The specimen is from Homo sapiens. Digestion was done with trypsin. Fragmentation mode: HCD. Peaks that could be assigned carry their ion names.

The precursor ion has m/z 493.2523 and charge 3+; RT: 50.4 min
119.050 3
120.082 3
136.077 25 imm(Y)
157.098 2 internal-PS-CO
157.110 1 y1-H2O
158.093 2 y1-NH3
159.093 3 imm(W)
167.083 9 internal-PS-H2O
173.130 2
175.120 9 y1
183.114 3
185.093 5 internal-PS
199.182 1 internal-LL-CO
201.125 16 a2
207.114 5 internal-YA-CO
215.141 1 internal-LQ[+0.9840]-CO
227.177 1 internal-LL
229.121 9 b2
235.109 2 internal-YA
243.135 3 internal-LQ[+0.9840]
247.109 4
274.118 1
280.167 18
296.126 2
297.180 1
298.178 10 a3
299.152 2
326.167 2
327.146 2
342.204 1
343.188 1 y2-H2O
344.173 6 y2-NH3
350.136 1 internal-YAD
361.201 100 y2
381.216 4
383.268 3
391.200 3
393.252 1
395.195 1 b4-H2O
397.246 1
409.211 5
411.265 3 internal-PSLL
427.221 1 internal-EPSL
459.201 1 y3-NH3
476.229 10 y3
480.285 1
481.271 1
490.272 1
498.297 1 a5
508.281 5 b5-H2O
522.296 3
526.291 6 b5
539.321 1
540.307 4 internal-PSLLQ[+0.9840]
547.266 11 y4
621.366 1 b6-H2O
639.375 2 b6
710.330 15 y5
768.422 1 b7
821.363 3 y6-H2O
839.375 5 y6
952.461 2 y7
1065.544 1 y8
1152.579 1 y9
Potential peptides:
- VEPSLLQ[+0.9840]YADWR | 0.99
Formula: C68H100N16O21; Mass error: +6.9 ppm; Share of listed intensity explained: 81%; Source protein: 1-aminocyclopropane-1-carboxylate synthase-like protein 1 (ACCS, Q96QU6); Residues: 125-136; Species: Homo sapiens; Order not fixed by the main ion series: V1-E2